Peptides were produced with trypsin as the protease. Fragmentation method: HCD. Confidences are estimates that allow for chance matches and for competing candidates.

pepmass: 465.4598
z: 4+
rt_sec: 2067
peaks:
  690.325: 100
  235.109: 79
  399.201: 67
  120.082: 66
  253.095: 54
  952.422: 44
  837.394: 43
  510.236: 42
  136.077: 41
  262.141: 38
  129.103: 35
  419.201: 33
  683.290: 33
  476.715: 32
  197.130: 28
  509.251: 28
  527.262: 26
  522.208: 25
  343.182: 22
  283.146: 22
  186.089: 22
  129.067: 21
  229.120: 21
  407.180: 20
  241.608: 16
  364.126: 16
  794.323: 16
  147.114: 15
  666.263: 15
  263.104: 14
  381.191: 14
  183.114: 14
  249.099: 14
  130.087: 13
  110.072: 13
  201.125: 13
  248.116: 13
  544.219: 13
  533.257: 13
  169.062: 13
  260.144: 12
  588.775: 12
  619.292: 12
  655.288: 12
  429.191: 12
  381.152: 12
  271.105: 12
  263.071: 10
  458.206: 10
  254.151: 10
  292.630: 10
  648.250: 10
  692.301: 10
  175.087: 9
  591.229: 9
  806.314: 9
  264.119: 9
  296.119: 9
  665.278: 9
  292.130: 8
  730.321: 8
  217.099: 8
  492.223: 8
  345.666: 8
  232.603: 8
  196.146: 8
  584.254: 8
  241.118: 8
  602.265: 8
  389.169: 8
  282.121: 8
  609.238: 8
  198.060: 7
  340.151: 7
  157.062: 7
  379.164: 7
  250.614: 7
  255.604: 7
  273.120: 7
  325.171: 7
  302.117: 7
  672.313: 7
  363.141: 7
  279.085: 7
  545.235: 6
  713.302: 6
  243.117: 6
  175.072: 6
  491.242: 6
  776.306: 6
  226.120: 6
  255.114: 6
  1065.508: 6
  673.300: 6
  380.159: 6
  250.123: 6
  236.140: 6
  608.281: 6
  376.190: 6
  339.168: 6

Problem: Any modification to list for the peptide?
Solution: Reportable modification: yes; oxidation on M3.

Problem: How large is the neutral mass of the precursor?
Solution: The m/z less the proton mass (1.00728), all multiplied by 4, is 1857.810 Da.

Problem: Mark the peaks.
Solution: y1 +K = 147.114, y2 +D = 262.141, y3 +H = 399.201, y4 +Q = 527.262, y5 +Y = 690.325, y5 2+ = 345.666, y6 +F = 837.394, y6 2+ = 419.201, y7 +D = 952.422, y7 2+ = 476.715, y8 +I = 1065.508, y8 2+ = 533.257, b2 +KM = 260.144, b3 +M[+15.9949] = 407.180, b4 +D = 522.208, b5 +S = 609.238, b6 +G = 666.263, b7 +Q = 794.323, y1-H2O = 129.103, y1-NH3 = 130.087, y3-H2O = 381.191, y4-H2O = 509.251, y4-NH3 = 510.236, y5-H2O = 672.313, y5-NH3 = 673.300, y9-NH3 2+ = 588.775, b2-NH3 = 243.117, b3-CH4SO = 343.182, b3-H2O = 389.169, b4-CH4SO = 458.206, b4-NH3 2+ = 253.095, b5-H2O = 591.229, b5-H2O 2+ = 296.119, b6-CH4SO = 602.265, b6-H2O = 648.250, b7-CH4SO = 730.321, b7-H2O = 776.306, internal GQ = 186.089, internal ID-CO = 201.125, internal ID = 229.120, internal DF-CO = 235.109, internal M[+15.9949]D = 263.071, internal DF = 263.104, internal SGQ = 273.120, internal MM[+15.9949] = 279.085, internal YQ = 292.130, internal IDF = 376.190, internal QHD = 381.152, internal YQH = 429.191, internal YQHD = 544.219, immonium H = 110.072, immonium F = 120.082, immonium Y = 136.077

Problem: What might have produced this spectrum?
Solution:
1. KMM[+15.9949]DSGQIDFYQHDK	95%